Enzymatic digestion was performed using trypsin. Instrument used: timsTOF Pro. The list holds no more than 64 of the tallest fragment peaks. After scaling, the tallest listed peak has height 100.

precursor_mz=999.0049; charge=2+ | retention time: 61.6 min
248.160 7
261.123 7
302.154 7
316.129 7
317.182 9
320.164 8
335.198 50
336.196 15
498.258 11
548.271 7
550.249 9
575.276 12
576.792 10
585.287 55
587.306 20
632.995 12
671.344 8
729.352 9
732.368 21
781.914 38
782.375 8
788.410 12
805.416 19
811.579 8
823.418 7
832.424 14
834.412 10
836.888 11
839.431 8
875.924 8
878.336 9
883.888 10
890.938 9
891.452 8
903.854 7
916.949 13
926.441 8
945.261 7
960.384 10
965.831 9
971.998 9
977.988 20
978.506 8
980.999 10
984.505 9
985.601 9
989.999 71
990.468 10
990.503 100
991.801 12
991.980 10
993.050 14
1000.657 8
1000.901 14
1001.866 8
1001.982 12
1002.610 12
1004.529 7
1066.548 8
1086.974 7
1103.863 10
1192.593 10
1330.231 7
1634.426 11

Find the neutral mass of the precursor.
By the relation M = (m/z − 1.00728) × 2, M is 1995.995 Da.

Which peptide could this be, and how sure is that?
  AFTDLTRPYSLFSYSTK, 0.99

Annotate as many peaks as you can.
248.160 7 y2
261.123 7 int. PY
302.154 7 b3-18
316.129 7 ?
317.182 9 y3-18
320.164 8 b3
335.198 50 y3
336.196 15 ?
498.258 11 y4
548.271 7 b5
550.249 9 ?
575.276 12 ?
576.792 10 b10(2+)
585.287 55 y5
587.306 20 ?
632.995 12 ?
671.344 8 ?
729.352 9 ?
732.368 21 y6
781.914 38 y13(2+)
782.375 8 ?
788.410 12 ?
805.416 19 b7
811.579 8 ?
823.418 7 ?
832.424 14 ?
834.412 10 ?
836.888 11 ?
839.431 8 y14(2+)
875.924 8 ?
878.336 9 ?
883.888 10 ?
890.938 9 ?
891.452 8 ?
903.854 7 ?
916.949 13 b16-18(2+)
926.441 8 ?
945.261 7 ?
960.384 10 ?
965.831 9 ?
971.998 9 ?
977.988 20 ?
978.506 8 ?
980.999 10 ?
984.505 9 ?
985.601 9 ?
989.999 71 prec-18(2+)
990.468 10 ?
990.503 100 prec-17(2+)
991.801 12 ?
991.980 10 ?
993.050 14 ?
1000.657 8 ?
1000.901 14 ?
1001.866 8 ?
1001.982 12 ?
1002.610 12 ?
1004.529 7 ?
1066.548 8 ?
1086.974 7 ?
1103.863 10 ?
1192.593 10 y10
1330.231 7 ?
1634.426 11 ?

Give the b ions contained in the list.
b3, b5, b7 and b10.

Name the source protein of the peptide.
Mucosal pentraxin (MPTX, Q3T166), residues 58 to 74.

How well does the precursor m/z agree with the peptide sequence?
Using the theoretical m/z of 999.0044, one obtains an error of +0.5 ppm.

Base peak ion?
The ion prec-17(2+) accounts for m/z 990.503: the whole peptide after loss of ammonia.